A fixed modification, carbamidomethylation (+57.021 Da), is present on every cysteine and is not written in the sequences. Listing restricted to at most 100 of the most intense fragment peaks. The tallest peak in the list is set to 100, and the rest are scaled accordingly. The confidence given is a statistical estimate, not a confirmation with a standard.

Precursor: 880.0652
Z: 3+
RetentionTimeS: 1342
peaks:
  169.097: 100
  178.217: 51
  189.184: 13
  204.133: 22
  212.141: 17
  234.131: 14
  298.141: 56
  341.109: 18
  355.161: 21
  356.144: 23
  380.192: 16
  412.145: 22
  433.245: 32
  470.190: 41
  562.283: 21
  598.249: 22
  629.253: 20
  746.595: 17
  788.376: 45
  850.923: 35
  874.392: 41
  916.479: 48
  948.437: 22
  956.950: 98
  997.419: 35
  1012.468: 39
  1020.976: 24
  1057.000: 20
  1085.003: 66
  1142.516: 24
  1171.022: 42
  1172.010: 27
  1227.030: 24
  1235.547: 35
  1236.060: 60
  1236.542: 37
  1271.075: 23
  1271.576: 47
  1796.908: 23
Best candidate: PAEGDGAQPEETPRDGDKPEETQGK - 0.99
Chemical formula: C107H168N32O46; Calculated monoisotopic mass: 2637.1790 Da; Precursor mass error: -2.0 ppm; Intensity explained: 68%; Bond coverage: 12 of 24; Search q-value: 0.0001; Protein match: Neutral alpha-glucosidase AB (GANAB, Q14697); Position in protein: 193-217; Protein's organism: Homo sapiens; Neutral mass: 2637.174 Da; Order not shown by the fragments: G6-A7, P9-D17, P19-E20, T22-Q23, G24-K25
Ions assigned: 169.097 -> b_2, 204.133 -> y_2, 298.141 -> b_3, 355.161 -> b_4, 356.144 -> internal-PEE, 433.245 -> y_4, 470.190 -> b_5, 562.283 -> y_5, 598.249 -> b_7, 788.376 -> y_7, 874.392 -> p-NH3+++, 916.479 -> y_8, 948.437 -> y_17-NH3++, 956.950 -> y_17++, 1012.468 -> y_18-NH3++, 1020.976 -> y_18++, 1085.003 -> y_20++, 1142.516 -> y_21++, 1171.022 -> y_22++, 1227.030 -> y_23-NH3++, 1235.547 -> y_23++, 1271.075 -> y_24++, 1271.576 -> y_24++ isotope

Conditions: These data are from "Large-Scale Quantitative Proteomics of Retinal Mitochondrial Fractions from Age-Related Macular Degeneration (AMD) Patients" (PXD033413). Species of origin: Homo sapiens. enzyme=trypsin. Recorded on Orbitrap Fusion Lumos.